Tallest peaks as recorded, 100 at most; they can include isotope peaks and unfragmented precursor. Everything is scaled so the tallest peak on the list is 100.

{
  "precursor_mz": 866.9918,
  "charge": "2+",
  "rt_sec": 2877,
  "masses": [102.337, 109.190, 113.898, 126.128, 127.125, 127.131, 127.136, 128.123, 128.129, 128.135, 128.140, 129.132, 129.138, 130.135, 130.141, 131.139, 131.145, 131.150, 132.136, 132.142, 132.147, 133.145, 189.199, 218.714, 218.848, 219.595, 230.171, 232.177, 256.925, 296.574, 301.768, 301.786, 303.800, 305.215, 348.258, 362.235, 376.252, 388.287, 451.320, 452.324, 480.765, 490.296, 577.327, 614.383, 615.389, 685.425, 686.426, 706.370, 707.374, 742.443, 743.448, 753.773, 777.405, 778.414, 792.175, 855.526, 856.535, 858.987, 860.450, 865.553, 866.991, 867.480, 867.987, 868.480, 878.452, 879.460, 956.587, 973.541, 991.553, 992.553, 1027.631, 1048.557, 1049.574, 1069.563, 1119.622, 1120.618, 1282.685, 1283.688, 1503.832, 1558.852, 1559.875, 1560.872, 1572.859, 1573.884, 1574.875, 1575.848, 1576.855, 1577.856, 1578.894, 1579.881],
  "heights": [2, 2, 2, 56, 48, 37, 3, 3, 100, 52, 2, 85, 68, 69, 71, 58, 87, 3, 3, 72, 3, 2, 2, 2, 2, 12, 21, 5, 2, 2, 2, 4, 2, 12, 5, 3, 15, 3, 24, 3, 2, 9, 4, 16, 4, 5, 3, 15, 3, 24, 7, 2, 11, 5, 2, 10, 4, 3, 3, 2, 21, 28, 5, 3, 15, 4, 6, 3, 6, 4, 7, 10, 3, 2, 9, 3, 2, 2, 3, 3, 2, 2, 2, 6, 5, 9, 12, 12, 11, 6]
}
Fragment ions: y1+ = 451.320; y2+ = 614.383; y3+ = 685.425; y4+ = 742.443; y5+ = 855.526; b1+ = 376.252; b2+ = 490.296; b3+ = 577.327; b4+ = 706.370; b5+ = 777.405; b6+ = 878.452; b8+ = 1048.557; b6-H2O+ = 860.450; a1+ = 348.258; p++ = 866.991; intact tag = 305.215; tag reporter = 126.128; tag reporter = 127.125; tag reporter = 127.131; tag reporter = 127.136; tag reporter = 128.123; tag reporter = 128.129; tag reporter = 128.135; tag reporter = 128.140; tag reporter = 129.132; tag reporter = 129.138; tag reporter = 130.135; tag reporter = 130.141; tag reporter = 131.139; tag reporter = 131.145; tag reporter = 131.150; tag reporter = 132.136; tag reporter = 132.142; tag reporter = 132.147; tag reporter = 133.145; y1+ 13C = 452.324; y2+ 13C = 615.389; y3+ 13C = 686.426; b4+ 13C = 707.374; y4+ 13C = 743.448; b5+ 13C = 778.414; y5+ 13C = 856.535; b6+ 13C = 879.460
Suggested sequence: [+304.2071]-ANSEATLGAYK[+304.2071] (0.99)
Elemental formula: C64[13C]14H127N15[15N]4O24 | Monoisotopic mass: 1731.9652 Da | Precursor error: +2.2 ppm | Explained intensity: 82% | Bonds covered: 10 of 10 | Protein match: Fructose-bisphosphate aldolase 6, cytosolic (FBA6, Q9SJQ9) | Residues: 328-338

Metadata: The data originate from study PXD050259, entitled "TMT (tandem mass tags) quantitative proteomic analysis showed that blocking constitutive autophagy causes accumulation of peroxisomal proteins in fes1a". organism=Arabidopsis thaliana. Sample conditions: material: seedlings; medium: MS solid medium. Proteolytic enzyme: trypsin. These are HCD spectra acquired on Q Exactive HF.